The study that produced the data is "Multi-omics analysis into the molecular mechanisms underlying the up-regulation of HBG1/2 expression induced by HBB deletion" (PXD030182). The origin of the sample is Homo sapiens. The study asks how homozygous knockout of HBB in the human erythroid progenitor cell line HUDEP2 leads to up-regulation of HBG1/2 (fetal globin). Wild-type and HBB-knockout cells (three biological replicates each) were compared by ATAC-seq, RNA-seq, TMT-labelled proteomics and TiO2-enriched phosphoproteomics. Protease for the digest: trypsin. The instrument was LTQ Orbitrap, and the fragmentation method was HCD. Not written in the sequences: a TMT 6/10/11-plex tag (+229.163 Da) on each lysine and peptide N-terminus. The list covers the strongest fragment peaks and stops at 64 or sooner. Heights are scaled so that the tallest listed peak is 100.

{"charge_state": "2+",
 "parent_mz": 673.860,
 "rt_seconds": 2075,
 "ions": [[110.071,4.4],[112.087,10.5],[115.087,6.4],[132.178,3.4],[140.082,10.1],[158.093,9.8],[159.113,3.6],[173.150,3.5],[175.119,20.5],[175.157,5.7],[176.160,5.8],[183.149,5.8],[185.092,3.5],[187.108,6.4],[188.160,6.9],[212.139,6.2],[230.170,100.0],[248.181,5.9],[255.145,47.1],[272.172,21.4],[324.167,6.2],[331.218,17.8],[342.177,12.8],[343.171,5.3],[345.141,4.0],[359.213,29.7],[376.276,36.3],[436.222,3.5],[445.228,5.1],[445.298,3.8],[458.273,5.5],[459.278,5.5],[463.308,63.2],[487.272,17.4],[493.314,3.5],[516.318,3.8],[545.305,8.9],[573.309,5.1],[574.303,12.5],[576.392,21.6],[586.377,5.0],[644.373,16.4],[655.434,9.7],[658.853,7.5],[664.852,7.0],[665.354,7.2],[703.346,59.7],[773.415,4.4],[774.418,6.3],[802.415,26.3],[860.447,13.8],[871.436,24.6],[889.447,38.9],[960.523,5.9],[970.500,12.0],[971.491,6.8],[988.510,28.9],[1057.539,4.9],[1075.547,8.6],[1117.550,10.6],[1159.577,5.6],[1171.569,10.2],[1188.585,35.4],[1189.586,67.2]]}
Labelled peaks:
- 112.09: immonium R-NH3
- 158.09: y_1-NH3
- 159.11: internal-VS-CO
- 175.12: y_1
- 185.09: internal-SP
- 187.11: internal-VS
- 230.17: tag ion
- 255.15: y_2-NH3
- 272.17: y_2
- 331.22: a_1
- 342.18: y_3-NH3
- 345.14: internal-QSE
- 359.21: b_1
- 458.27: y_4
- 459.28: a_2
- 487.27: b_2
- 545.31: y_5
- 574.30: b_3
- 644.37: y_6
- 664.85: parent-H2O^2
- 665.35: parent-H2O^2 13C
- 703.35: b_4
- 773.42: y_7
- 774.42: a_5
- 802.42: b_5
- 860.45: y_8
- 871.44: b_6-H2O
- 889.45: b_6
- 960.52: a_7
- 970.50: b_7-H2O
- 971.49: b_7-NH3
- 988.51: b_7
- 1057.54: b_8-H2O
- 1075.55: b_8
Call: EQSEVSVSPR (0.99)
Calculated monoisotopic mass: 1345.7040 Da; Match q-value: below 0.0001; Protein match: Arginine/serine-rich coiled-coil protein 2 (RSRC2, Q7L4I2); Residues the ladder does not order: none